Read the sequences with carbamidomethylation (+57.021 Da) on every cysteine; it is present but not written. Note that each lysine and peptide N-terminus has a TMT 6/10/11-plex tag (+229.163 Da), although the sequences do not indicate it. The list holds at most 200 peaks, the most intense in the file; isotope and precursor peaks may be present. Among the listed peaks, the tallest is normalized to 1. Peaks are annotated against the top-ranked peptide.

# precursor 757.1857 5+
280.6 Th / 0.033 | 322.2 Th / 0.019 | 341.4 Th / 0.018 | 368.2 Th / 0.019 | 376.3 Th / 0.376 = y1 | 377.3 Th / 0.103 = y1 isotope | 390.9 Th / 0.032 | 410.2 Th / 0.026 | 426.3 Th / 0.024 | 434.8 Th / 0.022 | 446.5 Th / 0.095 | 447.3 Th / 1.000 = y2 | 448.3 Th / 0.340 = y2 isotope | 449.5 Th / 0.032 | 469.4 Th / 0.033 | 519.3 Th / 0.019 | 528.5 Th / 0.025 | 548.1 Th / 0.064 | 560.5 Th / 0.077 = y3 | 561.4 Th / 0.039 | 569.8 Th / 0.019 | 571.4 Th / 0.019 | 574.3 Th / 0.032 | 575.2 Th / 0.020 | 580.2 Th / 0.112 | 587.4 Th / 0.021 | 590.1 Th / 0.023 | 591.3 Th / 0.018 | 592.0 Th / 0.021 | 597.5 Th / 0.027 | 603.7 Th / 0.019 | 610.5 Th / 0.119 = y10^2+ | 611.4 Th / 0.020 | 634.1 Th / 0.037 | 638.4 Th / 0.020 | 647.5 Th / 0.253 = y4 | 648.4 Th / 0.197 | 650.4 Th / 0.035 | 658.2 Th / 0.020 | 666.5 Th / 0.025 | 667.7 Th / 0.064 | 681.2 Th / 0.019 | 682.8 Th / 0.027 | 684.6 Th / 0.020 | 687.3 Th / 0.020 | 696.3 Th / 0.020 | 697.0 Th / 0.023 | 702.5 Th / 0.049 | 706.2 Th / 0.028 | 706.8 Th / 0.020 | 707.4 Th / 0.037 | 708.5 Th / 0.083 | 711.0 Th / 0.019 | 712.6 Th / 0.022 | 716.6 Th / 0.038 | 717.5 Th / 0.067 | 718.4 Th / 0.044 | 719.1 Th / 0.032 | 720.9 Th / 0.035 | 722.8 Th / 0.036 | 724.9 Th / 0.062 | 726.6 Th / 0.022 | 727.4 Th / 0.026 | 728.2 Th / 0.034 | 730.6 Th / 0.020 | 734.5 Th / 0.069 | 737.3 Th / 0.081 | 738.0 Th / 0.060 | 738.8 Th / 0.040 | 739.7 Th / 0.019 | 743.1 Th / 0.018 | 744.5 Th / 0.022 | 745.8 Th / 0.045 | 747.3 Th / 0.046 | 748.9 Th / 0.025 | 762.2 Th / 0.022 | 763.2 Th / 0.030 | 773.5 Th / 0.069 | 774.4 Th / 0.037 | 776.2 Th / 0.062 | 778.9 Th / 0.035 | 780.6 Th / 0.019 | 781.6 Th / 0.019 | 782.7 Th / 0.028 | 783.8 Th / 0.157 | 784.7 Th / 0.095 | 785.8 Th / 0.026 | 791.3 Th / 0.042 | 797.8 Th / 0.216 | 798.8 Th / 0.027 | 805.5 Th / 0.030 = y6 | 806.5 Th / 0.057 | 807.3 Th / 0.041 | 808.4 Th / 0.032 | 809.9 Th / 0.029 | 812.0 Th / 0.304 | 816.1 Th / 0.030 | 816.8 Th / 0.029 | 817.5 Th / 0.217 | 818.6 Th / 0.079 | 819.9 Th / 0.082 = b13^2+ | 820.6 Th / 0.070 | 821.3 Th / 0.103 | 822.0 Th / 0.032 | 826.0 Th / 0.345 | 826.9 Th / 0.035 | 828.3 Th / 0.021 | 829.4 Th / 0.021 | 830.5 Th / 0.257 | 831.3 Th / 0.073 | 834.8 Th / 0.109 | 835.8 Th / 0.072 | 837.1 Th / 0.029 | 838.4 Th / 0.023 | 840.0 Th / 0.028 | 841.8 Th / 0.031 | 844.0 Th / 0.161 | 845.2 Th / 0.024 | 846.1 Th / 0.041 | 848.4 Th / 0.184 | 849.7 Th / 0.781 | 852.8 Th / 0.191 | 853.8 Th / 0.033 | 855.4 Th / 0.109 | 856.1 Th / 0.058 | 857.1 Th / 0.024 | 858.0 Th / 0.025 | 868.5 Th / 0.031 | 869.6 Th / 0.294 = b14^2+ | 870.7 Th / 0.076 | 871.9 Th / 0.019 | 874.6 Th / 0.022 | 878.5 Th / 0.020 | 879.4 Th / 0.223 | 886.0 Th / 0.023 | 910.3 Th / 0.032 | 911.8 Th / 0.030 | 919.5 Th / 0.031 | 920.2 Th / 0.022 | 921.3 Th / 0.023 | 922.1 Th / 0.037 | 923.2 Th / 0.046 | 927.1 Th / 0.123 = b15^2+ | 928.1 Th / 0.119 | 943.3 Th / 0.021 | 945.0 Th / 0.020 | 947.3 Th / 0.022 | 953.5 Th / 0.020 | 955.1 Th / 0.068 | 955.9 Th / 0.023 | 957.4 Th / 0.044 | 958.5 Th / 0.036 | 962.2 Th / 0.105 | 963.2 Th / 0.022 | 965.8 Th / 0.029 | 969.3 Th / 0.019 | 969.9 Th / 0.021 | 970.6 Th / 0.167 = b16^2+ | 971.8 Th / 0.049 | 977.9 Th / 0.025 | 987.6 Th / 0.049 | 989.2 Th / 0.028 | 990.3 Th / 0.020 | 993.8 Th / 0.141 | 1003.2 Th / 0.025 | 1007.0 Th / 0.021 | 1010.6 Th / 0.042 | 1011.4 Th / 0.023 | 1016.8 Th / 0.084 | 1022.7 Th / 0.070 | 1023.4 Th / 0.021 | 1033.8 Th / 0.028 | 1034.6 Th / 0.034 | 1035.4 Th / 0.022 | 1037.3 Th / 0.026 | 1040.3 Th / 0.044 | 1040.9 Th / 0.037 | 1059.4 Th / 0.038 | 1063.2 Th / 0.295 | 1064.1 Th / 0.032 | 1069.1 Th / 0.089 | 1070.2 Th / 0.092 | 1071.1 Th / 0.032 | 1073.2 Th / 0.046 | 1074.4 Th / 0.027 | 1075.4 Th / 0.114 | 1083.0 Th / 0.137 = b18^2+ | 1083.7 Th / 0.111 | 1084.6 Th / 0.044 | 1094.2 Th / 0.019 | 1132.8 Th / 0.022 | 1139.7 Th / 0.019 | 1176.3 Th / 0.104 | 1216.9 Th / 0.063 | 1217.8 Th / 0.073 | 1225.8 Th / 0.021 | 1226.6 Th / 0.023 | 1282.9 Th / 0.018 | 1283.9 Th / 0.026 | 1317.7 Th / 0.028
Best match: HLSNVSSTGS(+79.97)IDMVDSPQLATLADEVSASLAK
Certainty: 0.20
Competing matches: HLSNVSS(+79.97)TGSIDMVDSPQLATLADEVSASLAK (confidence 0.20); HLSNVS(+79.97)STGSIDMVDSPQLATLADEVSASLAK (confidence 0.15); HLSNVSST(+79.97)GSIDMVDSPQLATLADEVSASLAK (confidence 0.15)
The peaks do not settle the modification site.
Measured neutral mass: 3780.892 Da

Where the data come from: Organism of origin: Mus musculus. Sample details: material: striatum; treatment: L-DOPA; extract: phosphopeptide enrichment (Fe-NTA). Digested with trypsin. Instrument: Orbitrap Fusion; fragmentation: CID. The fragment scans are low resolution (about ±0.5 m/z).